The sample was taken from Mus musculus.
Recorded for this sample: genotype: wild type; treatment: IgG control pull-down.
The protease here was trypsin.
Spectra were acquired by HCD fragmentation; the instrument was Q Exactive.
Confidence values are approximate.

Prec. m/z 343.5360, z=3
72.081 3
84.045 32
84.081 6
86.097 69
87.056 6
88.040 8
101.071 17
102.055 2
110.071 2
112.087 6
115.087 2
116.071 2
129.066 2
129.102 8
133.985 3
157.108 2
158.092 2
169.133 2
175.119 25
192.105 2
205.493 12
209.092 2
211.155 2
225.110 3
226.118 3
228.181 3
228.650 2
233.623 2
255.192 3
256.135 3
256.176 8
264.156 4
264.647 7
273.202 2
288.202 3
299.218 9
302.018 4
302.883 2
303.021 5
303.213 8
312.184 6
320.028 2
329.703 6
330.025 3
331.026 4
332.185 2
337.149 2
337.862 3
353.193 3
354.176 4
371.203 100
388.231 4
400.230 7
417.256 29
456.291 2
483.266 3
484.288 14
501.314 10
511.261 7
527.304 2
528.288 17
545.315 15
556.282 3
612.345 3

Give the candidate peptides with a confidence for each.
RVDIQNKR, confident, 99%

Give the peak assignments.
175.119: y1 +R
303.213: y2 +K
417.256: y3 +N
545.315: y4 +Q
329.703: y5^2+ +I
256.176: b2 +RV
371.203: b3 +D
484.288: b4 +I
612.345: b5 +Q
157.108: y1-18
158.092: y1-17
400.230: y3-17
527.304: y4-18
528.288: y4-17
264.647: y4-17^2+
353.193: b3-18
354.176: b3-17
228.181: a2
456.291: a4
337.862: prec-17^3+
72.081: immonium V
84.045: immonium Q-17
84.081: immonium K-17
86.097: immonium L/I
87.056: immonium N
88.040: immonium D
101.071: immonium Q
112.087: immonium R-17